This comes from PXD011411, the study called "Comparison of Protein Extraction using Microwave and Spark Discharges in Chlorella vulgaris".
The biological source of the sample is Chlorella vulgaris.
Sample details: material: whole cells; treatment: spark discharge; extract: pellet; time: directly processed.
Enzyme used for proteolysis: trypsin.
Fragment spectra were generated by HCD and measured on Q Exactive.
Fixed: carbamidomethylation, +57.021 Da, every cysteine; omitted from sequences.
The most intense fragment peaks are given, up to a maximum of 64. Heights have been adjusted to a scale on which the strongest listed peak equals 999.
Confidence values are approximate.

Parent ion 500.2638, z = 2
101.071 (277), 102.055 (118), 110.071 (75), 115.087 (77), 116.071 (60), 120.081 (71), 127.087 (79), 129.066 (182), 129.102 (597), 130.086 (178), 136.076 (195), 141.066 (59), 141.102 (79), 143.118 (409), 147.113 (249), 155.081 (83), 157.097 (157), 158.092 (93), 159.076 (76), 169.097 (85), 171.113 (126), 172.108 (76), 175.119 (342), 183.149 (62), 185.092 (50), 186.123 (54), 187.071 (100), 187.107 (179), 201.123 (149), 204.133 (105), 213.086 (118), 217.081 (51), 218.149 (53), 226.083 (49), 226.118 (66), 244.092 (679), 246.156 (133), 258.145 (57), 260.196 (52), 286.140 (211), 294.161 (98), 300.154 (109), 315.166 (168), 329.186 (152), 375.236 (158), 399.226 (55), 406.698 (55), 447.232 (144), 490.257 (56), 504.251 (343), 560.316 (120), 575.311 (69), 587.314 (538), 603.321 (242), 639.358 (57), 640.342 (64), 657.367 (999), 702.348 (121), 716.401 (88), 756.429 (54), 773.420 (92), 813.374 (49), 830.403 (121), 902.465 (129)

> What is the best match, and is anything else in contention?
#1 AGDVPLGQSR - 99%

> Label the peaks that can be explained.
101.071 [a2+] | 129.066 [b2+] | 158.092 [y1-NH3+] | 175.119 [y1+] | 226.083 [b3-H2O+] | 244.092 [b3+] | 329.186 [y6++] | 447.232 [y4+] | 560.316 [y5+] | 639.358 [y6-H2O+] | 640.342 [y6-NH3+] | 657.367 [y6+] | 756.429 [y7+]

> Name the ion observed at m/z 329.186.
m/z 329.186 represents y6++, namely the last 6 residues (PLGQSR), charge 2+.